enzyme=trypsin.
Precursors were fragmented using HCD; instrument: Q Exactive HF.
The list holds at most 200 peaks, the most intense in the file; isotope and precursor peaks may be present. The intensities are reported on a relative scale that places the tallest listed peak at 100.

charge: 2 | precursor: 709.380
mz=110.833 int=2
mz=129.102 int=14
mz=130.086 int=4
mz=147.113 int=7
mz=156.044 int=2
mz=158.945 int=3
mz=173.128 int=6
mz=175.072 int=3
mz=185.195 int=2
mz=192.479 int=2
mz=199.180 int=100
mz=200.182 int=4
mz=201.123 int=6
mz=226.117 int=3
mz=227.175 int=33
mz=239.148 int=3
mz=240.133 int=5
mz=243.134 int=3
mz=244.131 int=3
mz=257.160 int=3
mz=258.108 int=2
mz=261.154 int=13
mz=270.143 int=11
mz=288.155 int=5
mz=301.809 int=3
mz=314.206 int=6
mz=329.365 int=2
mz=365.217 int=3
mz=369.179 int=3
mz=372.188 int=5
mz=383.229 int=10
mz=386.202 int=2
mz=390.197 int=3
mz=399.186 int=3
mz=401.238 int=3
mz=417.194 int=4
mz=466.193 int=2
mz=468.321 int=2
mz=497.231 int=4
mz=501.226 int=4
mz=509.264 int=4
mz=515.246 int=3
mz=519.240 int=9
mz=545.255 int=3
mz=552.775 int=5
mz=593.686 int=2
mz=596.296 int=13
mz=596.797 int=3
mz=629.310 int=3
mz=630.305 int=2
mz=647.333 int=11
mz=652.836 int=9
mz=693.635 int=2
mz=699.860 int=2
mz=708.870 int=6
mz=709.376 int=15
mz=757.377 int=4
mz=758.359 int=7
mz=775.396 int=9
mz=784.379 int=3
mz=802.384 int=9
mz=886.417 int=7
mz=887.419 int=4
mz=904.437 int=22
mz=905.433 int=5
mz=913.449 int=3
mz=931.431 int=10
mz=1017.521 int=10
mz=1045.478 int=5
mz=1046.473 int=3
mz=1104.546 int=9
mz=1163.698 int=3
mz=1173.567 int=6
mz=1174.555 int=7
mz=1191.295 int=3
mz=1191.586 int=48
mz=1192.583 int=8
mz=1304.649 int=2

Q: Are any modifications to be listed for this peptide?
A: No.

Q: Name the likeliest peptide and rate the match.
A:
1. IISSIEQKEENK (prob. 0.99)

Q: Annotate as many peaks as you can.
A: 199.180 -> a2 | 1191.586 -> y10 | 227.175 -> b2 | 904.437 -> y7 | 709.376 -> precursor^2 | 129.102 -> y1-18 | 596.296 -> y10^2 | 261.154 -> y2 | 270.143 -> internal-ISS-18 | 647.333 -> y5 | 383.229 -> b4-18 | 1017.521 -> y8 | 519.240 -> y4 | 775.396 -> y6 | 652.836 -> y11^2 | 1104.546 -> y9 | 1192.583 -> y10 isotope | 758.359 -> y6-17 | 886.417 -> y7-18 | 147.113 -> y1 | 1174.555 -> y10-17 | 173.128 -> internal-IS-28 | 314.206 -> b3 | 201.123 -> internal-IS | 1173.567 -> y10-18 | 552.775 -> y9^2 | 288.155 -> internal-ISS | 372.188 -> y3-18 | 905.433 -> y7 isotope | 130.086 -> y1-17 | 417.194 -> internal-SSIE | 501.226 -> y4-18 | 757.377 -> y6-18 | 887.419 -> y7-18 isotope | 200.182 -> a2 isotope | 509.264 -> y8^2 | 596.797 -> y10^2 isotope | 401.238 -> b4 | 390.197 -> y3 | 175.072 -> internal-SS | 244.131 -> y2-17 | 515.246 -> internal-EQKE | 257.160 -> internal-QK | 243.134 -> internal-IE | 258.108 -> internal-EQ | 386.202 -> internal-EQK | 630.305 -> y5-17 | 1304.649 -> y11

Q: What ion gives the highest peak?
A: It is a2 at m/z 199.180: the first 2 residues (II), charge 1+, minus CO.

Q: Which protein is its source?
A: 14-3-3 protein epsilon (YWHAE, P62261, Bos taurus), residues 62 to 73 (not unique: other genes encoding it, 1).

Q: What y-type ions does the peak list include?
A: y1, y2, y3, y4, y5, y6, y7, y8, y9, y10 and y11.

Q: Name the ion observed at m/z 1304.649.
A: m/z 1304.649 corresponds to y11, i.e. the last 11 residues (ISSIEQKEENK), charge 1+.